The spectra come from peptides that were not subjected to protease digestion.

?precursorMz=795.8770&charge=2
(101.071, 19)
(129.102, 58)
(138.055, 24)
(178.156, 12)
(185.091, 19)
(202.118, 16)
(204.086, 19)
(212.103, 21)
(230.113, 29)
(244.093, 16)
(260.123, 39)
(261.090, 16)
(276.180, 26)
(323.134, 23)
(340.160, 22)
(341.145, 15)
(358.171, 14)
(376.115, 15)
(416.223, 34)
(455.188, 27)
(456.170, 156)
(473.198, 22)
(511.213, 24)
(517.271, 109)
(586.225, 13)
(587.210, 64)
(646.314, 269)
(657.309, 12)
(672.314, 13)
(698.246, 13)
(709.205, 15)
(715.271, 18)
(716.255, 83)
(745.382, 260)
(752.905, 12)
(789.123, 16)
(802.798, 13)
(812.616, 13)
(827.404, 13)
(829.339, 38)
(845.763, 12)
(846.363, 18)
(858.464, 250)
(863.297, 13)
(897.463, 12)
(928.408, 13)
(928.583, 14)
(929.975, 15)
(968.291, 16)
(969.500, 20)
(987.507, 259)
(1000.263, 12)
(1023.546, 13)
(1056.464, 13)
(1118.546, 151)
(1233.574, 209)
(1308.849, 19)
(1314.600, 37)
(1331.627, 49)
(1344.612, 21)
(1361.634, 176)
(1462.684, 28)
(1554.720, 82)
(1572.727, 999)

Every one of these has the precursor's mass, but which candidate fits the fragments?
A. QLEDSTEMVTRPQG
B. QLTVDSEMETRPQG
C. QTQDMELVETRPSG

Choice C (QTQDMELVETRPSG). Looking at matched b and y ions, we get 1 for A, 1 for B and 16 for C.

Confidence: confident, 99%
Peak labels: 101.071 (a1), 185.091 (PS internal), 202.118 (a2), 212.103 (b2-H2O), 230.113 (b2), 244.093 (QD internal), 260.123 (y3), 261.090 (ME internal), 340.160 (b3-H2O), 341.145 (b3-NH3), 358.171 (b3), 376.115 (DME internal), 416.223 (y4), 455.188 (b4-H2O), 456.170 (b4-NH3), 473.198 (b4), 517.271 (y5), 586.225 (b5-H2O), 587.210 (b5-NH3), 646.314 (y6), 657.309 (b11-H2O^2), 672.314 (y12-H2O^2), 715.271 (b6-H2O), 716.255 (b6-NH3), 745.382 (y7), 829.339 (b7-NH3), 846.363 (b7), 858.464 (y8), 928.408 (b8-NH3), 969.500 (y9-H2O), 987.507 (y9), 1056.464 (b9-H2O), 1118.546 (y10), 1233.574 (y11), 1314.600 (b11-NH3), 1331.627 (b11), 1344.612 (y12-NH3), 1361.634 (y12), 1462.684 (y13)